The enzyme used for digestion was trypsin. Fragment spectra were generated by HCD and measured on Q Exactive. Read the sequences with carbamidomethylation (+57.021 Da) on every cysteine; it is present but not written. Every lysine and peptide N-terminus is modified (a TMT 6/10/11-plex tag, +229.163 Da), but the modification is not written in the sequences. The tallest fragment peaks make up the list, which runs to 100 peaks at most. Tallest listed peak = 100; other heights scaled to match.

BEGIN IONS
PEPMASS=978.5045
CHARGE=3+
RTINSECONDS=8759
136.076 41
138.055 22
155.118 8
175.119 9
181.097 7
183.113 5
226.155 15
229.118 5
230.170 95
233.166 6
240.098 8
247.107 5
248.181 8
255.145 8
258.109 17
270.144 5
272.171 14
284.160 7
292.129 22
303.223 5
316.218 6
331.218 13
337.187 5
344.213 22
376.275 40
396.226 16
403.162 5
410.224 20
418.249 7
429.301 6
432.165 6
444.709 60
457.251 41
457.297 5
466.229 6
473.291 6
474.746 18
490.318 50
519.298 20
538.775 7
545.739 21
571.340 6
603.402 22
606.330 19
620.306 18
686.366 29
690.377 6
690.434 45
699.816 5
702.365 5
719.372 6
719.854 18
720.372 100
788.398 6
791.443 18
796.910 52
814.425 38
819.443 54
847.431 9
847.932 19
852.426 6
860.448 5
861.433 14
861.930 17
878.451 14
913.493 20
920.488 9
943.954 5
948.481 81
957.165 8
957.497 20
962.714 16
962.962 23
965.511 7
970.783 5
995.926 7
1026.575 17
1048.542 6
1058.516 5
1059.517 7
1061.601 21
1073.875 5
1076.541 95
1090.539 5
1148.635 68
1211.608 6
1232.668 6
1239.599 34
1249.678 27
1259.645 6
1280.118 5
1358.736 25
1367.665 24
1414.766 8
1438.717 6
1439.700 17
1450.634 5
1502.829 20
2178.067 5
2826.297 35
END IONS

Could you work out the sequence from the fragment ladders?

The precursor m/z of 978.5045 at charge 3+ translates to a neutral mass of 2932.492 Da.

y series, read from the C-terminus, starting from water plus a proton (19.018):
y1 376.275: +357.257 = K(+229.16)
y2 490.318: +114.043 = N
y3 603.402: +113.084 = L/I
y4 690.434: +87.032 = S
y? 1061.601: +371.167 = an unread stretch
y? 1148.635: +87.034 = S
y? 1249.678: +101.043 = T
Spacing between the final y ion and MH+: 1683.82 = an unread stretch

b series, reading in from the N-terminus, initial value a proton (1.007):
b1 331.218: +330.211 = T with the terminal +229.16
b2 418.249: +87.031 = S
b3 519.298: +101.049 = T
b4 606.330: +87.032 = S
b5 720.372: +114.042 = N
b6 819.443: +99.071 = V
b7 948.481: +129.038 = E
b8 1076.541: +128.060 = Q
b9 1239.599: +163.058 = Y
b10 1367.665: +128.066 = Q

Joining the ladders at b 1367.665 and y 1249.678: 317.16 = an unread stretch

Sequence with mass gaps: TSTSNVEQYQ<317.16>TS<371.167>SLNK. L = Leu or Ile.

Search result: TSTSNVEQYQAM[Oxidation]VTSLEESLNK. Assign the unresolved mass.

AM[Oxidation]V accounts for the 317.16 gap (calc. 317.141).
LEE accounts for the 371.167 gap (calc. 371.169).
Whole peptide: calculated 2932.474 Da, measured 2932.492.

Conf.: strong, 90%
Peak labels: imm. Y 136.076, internal VE 229.118, tag ion 230.170, internal EQ-H2O 240.098, internal EQ 258.109, internal QY 292.129, a1 303.223, b1 331.218, y1 376.275, b2 418.249, y2-NH3 473.291, y2 490.318, b3 519.298, y3 603.402, b4 606.330, y4 690.434, b5-H2O 702.365, b5 720.372, a6 791.443, b6 819.443, a7 920.488, b7 948.481, p-CH4SO+++ 957.165, p-CH4SO+++ M+1 957.497, a8 1048.542, b8-NH3 1059.517, y7 1061.601, b8 1076.541, y8 1148.635, a9 1211.608, b9 1239.599, y9 1249.678, b10 1367.665, y12-CH4SO 1502.829